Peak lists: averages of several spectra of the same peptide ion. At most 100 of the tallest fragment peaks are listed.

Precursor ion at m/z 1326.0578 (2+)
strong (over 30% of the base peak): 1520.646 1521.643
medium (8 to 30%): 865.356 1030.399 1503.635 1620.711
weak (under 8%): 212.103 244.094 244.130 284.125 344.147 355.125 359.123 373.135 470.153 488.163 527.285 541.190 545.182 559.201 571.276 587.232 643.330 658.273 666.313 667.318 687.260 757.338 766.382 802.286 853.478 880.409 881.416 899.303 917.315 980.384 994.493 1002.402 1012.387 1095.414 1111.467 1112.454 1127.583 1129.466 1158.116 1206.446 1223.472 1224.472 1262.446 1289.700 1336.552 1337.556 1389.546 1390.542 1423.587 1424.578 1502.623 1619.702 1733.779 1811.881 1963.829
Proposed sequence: DGAEDAQDDLVPSIQDDGCESGACKI
Probability: 90%
Theoretical neutral mass: 2650.1011 Da
Backbone bonds with an ion: 9 of 25
Residues whose order the peaks leave open: D1-A3, P12-I26
Peaks accounted for:
b(3) 244.094
b(4)-H2O 355.125
b(4) 373.135
b(5)-H2O 470.153
b(5) 488.163
b(6)-H2O 541.190
b(6) 559.201
b(7) 687.260
b(8) 802.286
b(9)-H2O 899.303
b(9) 917.315
a(10) 1002.402
b(10)-H2O 1012.387
b(10) 1030.399
b(11) 1129.466

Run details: The analysed material came from Escherichia coli. Fragmentation method: HCD.